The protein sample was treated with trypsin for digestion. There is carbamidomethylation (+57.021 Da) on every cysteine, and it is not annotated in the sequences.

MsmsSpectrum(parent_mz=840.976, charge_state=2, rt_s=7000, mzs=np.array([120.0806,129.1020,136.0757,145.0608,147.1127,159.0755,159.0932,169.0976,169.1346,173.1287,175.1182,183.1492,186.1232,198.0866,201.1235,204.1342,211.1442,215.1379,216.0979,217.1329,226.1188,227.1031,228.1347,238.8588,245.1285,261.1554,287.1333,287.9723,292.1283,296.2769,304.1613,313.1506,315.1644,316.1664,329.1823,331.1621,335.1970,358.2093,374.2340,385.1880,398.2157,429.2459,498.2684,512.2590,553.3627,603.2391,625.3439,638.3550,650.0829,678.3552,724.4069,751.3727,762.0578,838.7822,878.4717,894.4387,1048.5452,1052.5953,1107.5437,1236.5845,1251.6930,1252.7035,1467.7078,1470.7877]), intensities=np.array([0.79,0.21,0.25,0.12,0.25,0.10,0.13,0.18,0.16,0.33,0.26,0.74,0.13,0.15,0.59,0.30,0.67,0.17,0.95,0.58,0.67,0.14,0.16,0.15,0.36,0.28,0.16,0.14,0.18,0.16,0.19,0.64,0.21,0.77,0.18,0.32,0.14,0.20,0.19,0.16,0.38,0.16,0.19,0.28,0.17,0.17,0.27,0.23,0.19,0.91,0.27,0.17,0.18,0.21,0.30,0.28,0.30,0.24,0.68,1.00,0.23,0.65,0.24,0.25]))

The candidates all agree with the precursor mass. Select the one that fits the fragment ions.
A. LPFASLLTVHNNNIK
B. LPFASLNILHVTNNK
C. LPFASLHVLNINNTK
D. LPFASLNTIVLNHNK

D, which is LPFASLNTIVLNHNK.

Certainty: 0.99
Assignments:
ion	m/z
y1	147.11
y2	261.16
y3	398.22
y4	512.26
y5	625.34
y6	724.41
y9	1052.60
y11	1252.70
y13	1470.79
b2	211.14
b3	358.21
b4	429.25
y1-H2O	129.10
b5-H2O	498.27
a2	183.15
int SLN	315.16
int PFA	316.17
int LNT	329.18
F immonium	120.08
Apparently also in the isolation window: GSVSIENDSIFNIER, 2+, precursor 840.41. Ions: b2 145.06, y1 175.12, y2 304.16, b4 331.16, y5 678.36, y7 878.47, y9 1107.54, y10 1236.58